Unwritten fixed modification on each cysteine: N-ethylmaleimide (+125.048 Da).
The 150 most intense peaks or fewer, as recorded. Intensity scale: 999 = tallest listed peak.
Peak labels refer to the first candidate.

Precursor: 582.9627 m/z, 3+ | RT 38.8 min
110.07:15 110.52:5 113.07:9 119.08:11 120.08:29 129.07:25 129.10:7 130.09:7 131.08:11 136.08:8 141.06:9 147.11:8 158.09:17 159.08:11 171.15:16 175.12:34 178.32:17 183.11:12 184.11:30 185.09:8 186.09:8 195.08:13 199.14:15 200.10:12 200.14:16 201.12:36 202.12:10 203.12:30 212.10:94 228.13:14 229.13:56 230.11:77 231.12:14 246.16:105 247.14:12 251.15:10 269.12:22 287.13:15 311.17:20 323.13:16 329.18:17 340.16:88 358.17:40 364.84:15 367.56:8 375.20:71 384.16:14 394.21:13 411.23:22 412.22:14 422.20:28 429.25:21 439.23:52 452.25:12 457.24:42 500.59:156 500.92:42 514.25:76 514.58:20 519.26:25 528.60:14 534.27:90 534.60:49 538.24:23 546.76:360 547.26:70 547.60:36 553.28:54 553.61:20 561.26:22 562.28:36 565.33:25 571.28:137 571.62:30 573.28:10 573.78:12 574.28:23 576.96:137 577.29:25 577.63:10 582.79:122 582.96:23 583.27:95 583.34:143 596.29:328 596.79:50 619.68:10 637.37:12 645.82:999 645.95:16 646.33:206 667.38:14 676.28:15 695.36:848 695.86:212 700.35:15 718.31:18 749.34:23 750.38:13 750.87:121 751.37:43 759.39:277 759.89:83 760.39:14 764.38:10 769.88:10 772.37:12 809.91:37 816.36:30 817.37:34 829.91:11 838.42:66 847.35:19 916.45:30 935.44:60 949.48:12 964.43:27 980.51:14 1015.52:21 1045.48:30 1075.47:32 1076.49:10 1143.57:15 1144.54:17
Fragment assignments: y1 +R at 175.12, y2 +A at 246.16, y3 +E at 375.20, y5 +AD at 561.26, y9++ at 546.76, y10++ +V at 596.29, y11++ +V at 645.82, y12++ +V at 695.36, y13++ +Q at 759.39, y14++ +T at 809.91, y15++ +G at 838.42, b2 +AG at 129.07, b3 +T at 230.11, b4 +Q at 358.17, b5 +V at 457.24, y1-NH3 at 158.09, y2-NH3 at 229.13, y9-NH3 at 1075.47, y9-NH3++ at 538.24, y13-H2O++ at 750.38, y13-NH3++ at 750.87, y15-NH3++ at 829.91, b3-H2O at 212.10, b4-H2O at 340.16, b5-H2O at 439.23, a5 at 429.25, prec-H2O+++ at 576.96, prec+++ at 582.96, int. GT-CO at 131.08, int. GT-H2O at 141.06, int. GT at 159.08, int. VV-CO at 171.15, int. VV at 199.14, int. QV-CO at 200.14, int. QV at 228.13, int. GTQ-H2O at 269.12, int. GTQ at 287.13, int. TQV-H2O at 311.17, int. TQV at 329.18, int. PYRDAD at 718.31, immonium Y at 136.08, b3 iso1 at 231.12, y9++ iso1 at 547.26, prec-H2O+++ iso1 at 577.29, prec-H2O+++ iso2 at 577.63, y10++ iso1 at 596.79, y11++ iso1 at 646.33, y12++ iso1 at 695.86, y13-NH3++ iso1 at 751.37, y13++ iso1 at 759.89, y13++ iso2 at 760.39
Interpretation: AGTQVVVPYRDADEAR
Est. probability: 0.99
Theoretical neutral mass: 1745.8697 Da | Mass error: -1.9 ppm | Explained intensity: 70% | Cleavages seen: 11 of 15 | Observed mass: 1745.866 Da | Residues whose order the peaks leave open: P8-D11, A12-D13

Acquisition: The study's record names Yarrowia lipolytica and Rhodotorula toruloides. The proteins were cleaved with trypsin. MS2 fragmentation method: HCD.